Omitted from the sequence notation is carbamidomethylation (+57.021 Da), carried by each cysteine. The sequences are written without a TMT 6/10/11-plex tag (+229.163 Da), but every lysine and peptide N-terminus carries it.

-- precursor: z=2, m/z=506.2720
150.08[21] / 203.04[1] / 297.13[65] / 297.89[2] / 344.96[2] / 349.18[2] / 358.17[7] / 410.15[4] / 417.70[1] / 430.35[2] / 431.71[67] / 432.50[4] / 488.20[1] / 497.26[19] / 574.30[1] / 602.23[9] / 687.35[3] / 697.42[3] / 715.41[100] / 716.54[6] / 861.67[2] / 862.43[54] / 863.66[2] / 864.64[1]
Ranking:
- DLGSIFM (99%)
Theoretical neutral mass: 1010.5310 Da
Mass error: -1.5 ppm
Matched intensity: 75%
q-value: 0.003
Specificity: one end was not made by the enzyme
Annotated peaks:
150.08,y1
297.13,y2
410.15,y3
602.23,b4
715.41,b5
862.43,b6
697.42,b5-H2O
430.35,a2
687.35,a5
497.26,y4 or b3-H2O
716.54,b5 iso1

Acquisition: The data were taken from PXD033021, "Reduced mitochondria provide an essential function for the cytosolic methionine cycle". The sample was prepared from Paratrimastix pyriformis. Experimental condition: material: cells; tmt channels: differential centrifugation subcellular fractions (LOPIT). Peptides were generated by digestion with trypsin. Instrument and fragmentation method: Orbitrap Fusion, CID. Fragment masses are of low resolution, good to about 0.5 m/z.